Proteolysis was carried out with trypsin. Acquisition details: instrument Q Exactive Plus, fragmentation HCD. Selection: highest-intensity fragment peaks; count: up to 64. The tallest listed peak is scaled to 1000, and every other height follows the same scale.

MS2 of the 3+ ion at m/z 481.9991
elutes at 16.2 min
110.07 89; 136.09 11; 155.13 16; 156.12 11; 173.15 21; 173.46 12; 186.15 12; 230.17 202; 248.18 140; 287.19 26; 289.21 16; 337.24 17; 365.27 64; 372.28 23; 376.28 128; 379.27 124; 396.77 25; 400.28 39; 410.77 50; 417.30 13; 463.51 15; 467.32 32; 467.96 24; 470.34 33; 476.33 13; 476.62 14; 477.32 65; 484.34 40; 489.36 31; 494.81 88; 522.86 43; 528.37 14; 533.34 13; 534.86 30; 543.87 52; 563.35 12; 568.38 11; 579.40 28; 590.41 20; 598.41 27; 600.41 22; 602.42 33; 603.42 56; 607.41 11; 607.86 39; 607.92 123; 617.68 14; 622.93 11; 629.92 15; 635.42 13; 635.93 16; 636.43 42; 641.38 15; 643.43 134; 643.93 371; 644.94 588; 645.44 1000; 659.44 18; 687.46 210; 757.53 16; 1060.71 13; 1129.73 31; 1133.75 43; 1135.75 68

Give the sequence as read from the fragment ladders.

The precursor is at m/z 481.9991, its charge is 3+, and its neutral mass is 1442.975 Da.

y-ion ladder, read starting at the C-terminus, from H2O plus a proton (19.018):
y1 376.28: +357.26 = K(+229.16)
y2 477.32: +101.04 = T
y3 590.41: +113.09 = L/I
y4 687.46: +97.05 = P
The last y ion falls 756.52 short of MH+, which corresponds to residues left unassigned

b ions: N-terminus first, starting mass one proton (1.007):
b1 287.19: +286.18 = G with the terminal +229.16
b2 400.28: +113.09 = L/I
b3 757.53: +357.25 = K(+229.16)

We match the spectrum to (tmt)-GLK(tmt)PLTK(tmt), calculated mass 1442.979 Da. The mass differences alone cannot distinguish L from I.

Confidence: near certain, 99%
Annotation: y4 (687.46) | intact tag (230.17) | y1 (376.28) | b3++ (379.27) | y2 (477.32) | y5++ (522.86) | b5++ (484.34) | b2 (400.28) | b6++ (534.86) | y6++ (579.40) | b1 (287.19) | a2 (372.28) | y3 (590.41) | b3 (757.53)